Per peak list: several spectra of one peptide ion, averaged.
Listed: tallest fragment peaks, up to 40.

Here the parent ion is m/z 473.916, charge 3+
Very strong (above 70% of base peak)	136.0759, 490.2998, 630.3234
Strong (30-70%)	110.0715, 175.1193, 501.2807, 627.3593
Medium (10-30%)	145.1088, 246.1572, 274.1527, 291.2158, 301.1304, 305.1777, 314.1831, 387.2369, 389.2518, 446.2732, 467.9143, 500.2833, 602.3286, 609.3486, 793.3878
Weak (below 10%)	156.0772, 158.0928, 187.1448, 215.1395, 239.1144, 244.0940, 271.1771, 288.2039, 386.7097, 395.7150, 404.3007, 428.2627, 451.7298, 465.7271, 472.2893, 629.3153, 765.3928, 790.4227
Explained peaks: y_1 +R = 175.1193, y_2 +I = 288.2039, y_3 +T = 389.2518, y_4 +T = 490.2998, y_5 +H = 627.3593, y_5++ = 314.1831, y_6 +Y = 790.4227, y_6++ = 395.7150, b_1 +[iTRAQ4plex]-E = 274.1527, b_2 +L = 387.2369, b_3 +N = 501.2807, b_4 +E = 630.3234, b_5 +Y = 793.3878, b_6++ +H = 465.7271, y_1-NH3 = 158.0928, y_2-NH3 = 271.1771, y_4-H2O = 472.2893, y_5-H2O = 609.3486, y_5-H2O++ = 305.1777, y_6-H2O++ = 386.7097, a_1 = 246.1572, a_4 = 602.3286, a_5 = 765.3928, parent-H2O+++ = 467.9143, int. TI-CO = 187.1448, int. TI = 215.1395, int. HT = 239.1144, int. NE = 244.0940, int. YH = 301.1304, immonium H = 110.0715, immonium Y = 136.0759, cleaved tag = 145.1088
First choice: [iTRAQ4plex]-ELNEYHTTIR (confidence 99%)
Theoretical neutral mass: 1418.7276 Da; Share of listed intensity explained: 92%; Bond coverage: 9 of 9; Protein: Aminopeptidase P (APP, A0A144A2H0); Location: 734-743; Order taken from the database: none

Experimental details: Species of origin: Plasmodium falciparum. The experiment used HCD for fragmentation.